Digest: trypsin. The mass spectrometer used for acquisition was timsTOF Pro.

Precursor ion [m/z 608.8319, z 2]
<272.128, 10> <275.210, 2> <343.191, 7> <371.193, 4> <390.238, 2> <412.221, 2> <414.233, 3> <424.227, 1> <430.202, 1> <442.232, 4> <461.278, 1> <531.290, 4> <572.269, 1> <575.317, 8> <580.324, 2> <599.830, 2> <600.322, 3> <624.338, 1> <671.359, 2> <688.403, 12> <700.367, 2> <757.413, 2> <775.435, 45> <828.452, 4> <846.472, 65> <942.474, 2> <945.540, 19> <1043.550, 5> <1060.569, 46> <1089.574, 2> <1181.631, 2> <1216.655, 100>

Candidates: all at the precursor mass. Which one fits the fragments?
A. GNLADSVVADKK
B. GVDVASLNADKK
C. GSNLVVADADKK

B. Matched b and y ions per candidate: 4 for A, 13 for B and 4 for C.

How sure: 0.99
Ion assignments: 272.128 -> b3; 275.210 -> y2; 371.193 -> b4; 390.238 -> y3; 442.232 -> b5; 461.278 -> y4; 575.317 -> y5; 580.324 -> y11^2; 599.830 -> prec-H2O^2; 600.322 -> prec-NH3^2; 624.338 -> b7-H2O; 688.403 -> y6; 775.435 -> y7; 846.472 -> y8; 945.540 -> y9; 1043.550 -> y10-NH3; 1060.569 -> y10; 1216.655 -> prec